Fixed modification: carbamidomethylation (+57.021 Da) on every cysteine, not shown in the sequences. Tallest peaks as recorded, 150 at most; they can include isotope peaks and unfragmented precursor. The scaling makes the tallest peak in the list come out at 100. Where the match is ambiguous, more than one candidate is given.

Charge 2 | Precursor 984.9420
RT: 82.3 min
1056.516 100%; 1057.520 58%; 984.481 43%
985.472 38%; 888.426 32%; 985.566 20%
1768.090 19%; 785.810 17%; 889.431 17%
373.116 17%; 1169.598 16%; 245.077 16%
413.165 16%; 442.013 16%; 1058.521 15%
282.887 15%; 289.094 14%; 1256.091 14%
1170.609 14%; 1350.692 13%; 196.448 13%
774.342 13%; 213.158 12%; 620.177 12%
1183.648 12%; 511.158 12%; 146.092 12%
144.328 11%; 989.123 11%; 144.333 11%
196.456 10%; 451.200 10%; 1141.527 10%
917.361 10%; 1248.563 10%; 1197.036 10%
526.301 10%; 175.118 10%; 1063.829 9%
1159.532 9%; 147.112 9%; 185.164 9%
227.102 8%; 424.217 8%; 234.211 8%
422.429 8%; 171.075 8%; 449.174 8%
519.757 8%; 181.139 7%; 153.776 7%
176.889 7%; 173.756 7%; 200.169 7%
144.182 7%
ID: QCTCSYIPAPEADITDK
Probability: 90%
Runners-up: n/a
PTMs: only the fixed ones; Formula: C82H129N21O31S2; Calculated mass: 1967.8605 Da; Error: +4.6 ppm; Share of listed intensity explained: 40%; Cleavages seen: 5 of 16; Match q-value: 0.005
Peak identities:
147.11	y1
289.09	b2
373.12	b3-NH3
413.17	PEAD internal
519.76	y10-H2O^2
620.18	b5-NH3
774.34	y7-NH3
888.43	y8
889.43	y8 13C
1056.52	y10
1057.52	y10 13C
1058.52	y10 13C2
1169.60	y11
1170.61	y11 13C

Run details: The biological source of the sample is Sparus aurata. Sample conditions: material: skin mucus; treatment: repeated net-handling. Digestion of the proteins employed trypsin. The instrument used was Q Exactive.